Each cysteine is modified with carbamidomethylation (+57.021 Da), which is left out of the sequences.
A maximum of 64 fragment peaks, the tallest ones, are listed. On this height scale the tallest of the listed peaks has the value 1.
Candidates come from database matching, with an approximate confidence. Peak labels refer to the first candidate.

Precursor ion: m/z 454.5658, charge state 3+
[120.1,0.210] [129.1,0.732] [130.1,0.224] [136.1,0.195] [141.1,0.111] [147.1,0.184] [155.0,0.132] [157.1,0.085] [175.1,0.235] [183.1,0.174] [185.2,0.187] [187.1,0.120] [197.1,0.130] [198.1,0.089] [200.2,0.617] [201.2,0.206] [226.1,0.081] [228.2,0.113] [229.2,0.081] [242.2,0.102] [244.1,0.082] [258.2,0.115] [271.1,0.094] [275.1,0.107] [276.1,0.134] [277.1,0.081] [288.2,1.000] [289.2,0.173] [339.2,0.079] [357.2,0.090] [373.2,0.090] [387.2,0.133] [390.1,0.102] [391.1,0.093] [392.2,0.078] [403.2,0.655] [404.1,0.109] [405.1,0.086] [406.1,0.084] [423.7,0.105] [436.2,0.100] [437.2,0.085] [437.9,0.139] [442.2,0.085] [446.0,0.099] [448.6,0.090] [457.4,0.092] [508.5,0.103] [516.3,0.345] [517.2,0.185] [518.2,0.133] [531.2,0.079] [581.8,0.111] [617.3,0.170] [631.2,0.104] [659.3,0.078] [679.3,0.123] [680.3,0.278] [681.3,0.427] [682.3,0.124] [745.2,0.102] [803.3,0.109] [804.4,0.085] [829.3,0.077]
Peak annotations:
175.1 y1+
242.2 b2+
271.1 y2-NH3+
288.2 y2+
339.2 b3-NH3+
373.2 b6++
403.2 y3+
404.1 y3+ isotope
423.7 y7++ or b7++
448.6 parent-H2O+++
516.3 y4+ or b4+
617.3 y5+ or y10++
631.2 b5+
745.2 b6+
Top hit: KINCDNTLDLR, probability 0.99
Mods: only the fixed ones | Formula: C55H96N18O20S | Precursor error: -1.0 ppm | Explained intensity: 30% | Bonds covered: 6 of 10 | Stretches of unproven order: K1-I2, N3-D5, T7-L8

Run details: Species: Plasmodium berghei anka. Experimental condition: strain: ANKA. Fragment m/z values are accurate only to about 0.5.